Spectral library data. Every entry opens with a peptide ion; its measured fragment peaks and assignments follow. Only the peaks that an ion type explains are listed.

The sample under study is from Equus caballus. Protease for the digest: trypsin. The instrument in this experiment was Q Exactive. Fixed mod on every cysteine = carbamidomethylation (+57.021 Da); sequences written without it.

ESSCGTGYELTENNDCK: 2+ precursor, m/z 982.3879
129.102	32	y1-H2O
133.043	70	imm. C(cam)
136.076	43	imm. Y
199.071	27	b2-H2O
248.070	32	SC internal
286.103	26	b3-H2O
307.143	92	y2
422.170	30	y3
536.213	32	y4
633.229	26	y5-NH3
650.262	54	y5
779.298	60	y6
880.346	100	y7
993.428	55	y8
1122.470	42	y9
1342.556	42	y11
Est. probability: 0.99